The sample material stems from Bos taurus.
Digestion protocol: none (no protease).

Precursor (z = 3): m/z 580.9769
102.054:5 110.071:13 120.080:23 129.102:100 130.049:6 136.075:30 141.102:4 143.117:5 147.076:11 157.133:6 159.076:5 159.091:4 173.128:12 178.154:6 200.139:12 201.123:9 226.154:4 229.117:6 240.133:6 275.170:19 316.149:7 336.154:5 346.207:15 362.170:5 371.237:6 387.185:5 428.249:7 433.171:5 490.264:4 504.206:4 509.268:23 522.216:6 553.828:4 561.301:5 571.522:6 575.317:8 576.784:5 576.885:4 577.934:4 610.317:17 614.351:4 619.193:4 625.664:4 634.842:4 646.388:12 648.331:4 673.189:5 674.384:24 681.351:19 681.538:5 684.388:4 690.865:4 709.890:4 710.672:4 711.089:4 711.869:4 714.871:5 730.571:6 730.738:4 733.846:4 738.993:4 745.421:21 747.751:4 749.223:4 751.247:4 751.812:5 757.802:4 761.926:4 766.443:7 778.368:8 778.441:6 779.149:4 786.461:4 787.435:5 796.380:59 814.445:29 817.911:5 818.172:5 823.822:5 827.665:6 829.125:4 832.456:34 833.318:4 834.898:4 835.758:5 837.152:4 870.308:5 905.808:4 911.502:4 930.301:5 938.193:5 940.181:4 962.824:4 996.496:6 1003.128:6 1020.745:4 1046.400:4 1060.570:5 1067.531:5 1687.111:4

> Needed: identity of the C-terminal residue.
Q (glutamine).

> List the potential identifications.
- ALKDFVASIDATYAKQ	very high

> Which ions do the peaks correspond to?
* 120.080 = imm F
* 130.049 = y1-NH3
* 136.075 = imm Y
* 147.076 = y1
* 157.133 = a2
* 159.076 = AS internal
* 173.128 = SI-CO internal
* 200.139 = AK internal
* 201.123 = SI internal
* 229.117 = ID internal
* 275.170 = y2
* 316.149 = SID internal
* 336.154 = ATY internal
* 346.207 = y3
* 362.170 = DFV internal
* 387.185 = ASID internal
* 428.249 = b4
* 490.264 = KDFV internal
* 509.268 = y4
* 575.317 = b5
* 610.317 = y5
* 646.388 = a6
* 648.331 = y12-H2O(2+)
* 674.384 = b6
* 681.351 = y6
* 745.421 = b7
* 778.368 = y7-H2O
* 796.380 = y7
* 814.445 = b8-H2O
* 832.456 = b8
* 996.496 = y9
* 1060.570 = b10
* 1067.531 = y10